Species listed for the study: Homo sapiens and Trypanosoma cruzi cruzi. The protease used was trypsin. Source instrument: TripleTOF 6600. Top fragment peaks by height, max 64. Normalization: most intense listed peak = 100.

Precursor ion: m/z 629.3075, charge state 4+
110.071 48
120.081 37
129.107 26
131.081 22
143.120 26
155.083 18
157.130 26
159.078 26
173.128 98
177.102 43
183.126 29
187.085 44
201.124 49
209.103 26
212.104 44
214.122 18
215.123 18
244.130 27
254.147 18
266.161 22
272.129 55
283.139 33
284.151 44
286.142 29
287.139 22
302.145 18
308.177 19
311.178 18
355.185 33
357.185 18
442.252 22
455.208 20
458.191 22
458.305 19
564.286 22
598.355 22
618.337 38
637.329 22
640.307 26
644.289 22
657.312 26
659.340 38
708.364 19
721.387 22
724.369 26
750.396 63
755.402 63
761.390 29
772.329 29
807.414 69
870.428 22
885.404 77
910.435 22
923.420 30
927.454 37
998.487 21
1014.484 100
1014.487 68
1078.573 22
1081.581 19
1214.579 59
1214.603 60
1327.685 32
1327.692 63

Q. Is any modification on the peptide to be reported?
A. The answer is yes: carbamidomethylation on C20.

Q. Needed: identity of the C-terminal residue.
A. The residue is arginine (R).

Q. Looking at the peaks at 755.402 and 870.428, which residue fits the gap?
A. The spacing of 115.026 matches aspartate (D), whose residue mass is 115.027.

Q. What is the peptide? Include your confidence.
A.
* DGVADVSIEDSVISLSGDHC(+57.02)IIGR (confidence 99%)

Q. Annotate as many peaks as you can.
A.
ion	m/z
immonium H	110.071
a3	244.130
b3	272.129
internal-VAD	286.142
b5	458.191
y4	458.305
y10^2	564.286
y5	618.337
b7	644.289
y6	755.402
y7	870.428
y8-NH3	910.435
y8	927.454
y9	1014.484
y11	1214.603
y12	1327.685

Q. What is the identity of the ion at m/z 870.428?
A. m/z 870.428 is identified as y7, representing the last 7 residues (DHCIIGR), charge 1+.